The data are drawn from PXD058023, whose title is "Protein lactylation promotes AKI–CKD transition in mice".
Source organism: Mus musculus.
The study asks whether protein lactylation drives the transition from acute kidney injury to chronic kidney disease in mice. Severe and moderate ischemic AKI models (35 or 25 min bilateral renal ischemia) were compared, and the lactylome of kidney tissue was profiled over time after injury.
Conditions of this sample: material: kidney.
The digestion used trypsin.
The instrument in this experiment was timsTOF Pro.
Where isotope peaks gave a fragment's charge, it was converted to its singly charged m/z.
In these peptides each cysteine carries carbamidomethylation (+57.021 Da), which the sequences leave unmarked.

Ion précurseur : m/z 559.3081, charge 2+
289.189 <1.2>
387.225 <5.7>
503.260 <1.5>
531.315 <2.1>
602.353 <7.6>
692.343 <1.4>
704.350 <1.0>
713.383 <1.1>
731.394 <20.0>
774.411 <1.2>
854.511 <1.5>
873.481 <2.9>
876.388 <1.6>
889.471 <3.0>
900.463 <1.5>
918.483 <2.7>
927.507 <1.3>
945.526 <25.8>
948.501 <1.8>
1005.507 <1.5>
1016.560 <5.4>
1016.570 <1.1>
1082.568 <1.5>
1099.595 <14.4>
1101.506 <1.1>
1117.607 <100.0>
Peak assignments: y3 289.19, y5 531.32, y6 602.35, y7 731.39, y8 945.53, y9 1016.56, b3 387.23, b8 900.46, y7-H2O 713.38, prec 1117.61
Ranked matches:
1) TAK[hydroxyisobutyryl]EALEAAK (0.90)
Modified residues: hydroxyisobutyrylation on K3 | Error: -0.9 ppm | Intensity explained: 81% | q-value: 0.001 | Protein: Succinate--CoA ligase [GDP-forming] subunit beta, mitochondrial (Suclg2, Q9Z2I8) | Location: 65-74 | Organism: Mus musculus | Neutral mass: 1116.602 Da | Cleavage: one end was not made by the enzyme